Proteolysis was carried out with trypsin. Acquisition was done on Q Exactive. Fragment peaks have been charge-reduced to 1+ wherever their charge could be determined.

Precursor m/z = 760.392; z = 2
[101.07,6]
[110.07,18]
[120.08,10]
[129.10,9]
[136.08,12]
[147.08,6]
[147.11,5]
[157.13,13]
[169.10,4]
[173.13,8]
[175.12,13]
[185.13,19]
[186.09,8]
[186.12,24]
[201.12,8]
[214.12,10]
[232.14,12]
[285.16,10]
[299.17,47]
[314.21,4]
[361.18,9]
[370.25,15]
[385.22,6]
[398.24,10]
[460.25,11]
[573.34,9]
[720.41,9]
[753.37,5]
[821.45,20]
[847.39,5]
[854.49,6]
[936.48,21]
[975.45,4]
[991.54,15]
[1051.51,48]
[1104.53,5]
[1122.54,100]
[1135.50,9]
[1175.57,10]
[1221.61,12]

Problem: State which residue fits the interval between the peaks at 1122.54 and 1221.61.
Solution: A difference of 99.07 is observed; it matches valine (V), residue mass 99.07.

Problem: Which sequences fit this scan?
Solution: LANVADDTFIVEGR (0.99)

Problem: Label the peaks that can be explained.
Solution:
y10: 1122.54
y9: 1051.51
b3: 299.17
internal-NV-CO: 186.12
y8: 936.48
y7: 821.45
b2: 185.13
a4: 370.25
a2: 157.13
y1: 175.12
y2: 232.14
y11: 1221.61
y4: 460.25
immonium F: 120.08
internal-ANV: 285.16
b4: 398.24
internal-NV: 214.12
y6: 720.41
y5: 573.34
y3: 361.18
internal-AN: 186.09
y10-H2O: 1104.53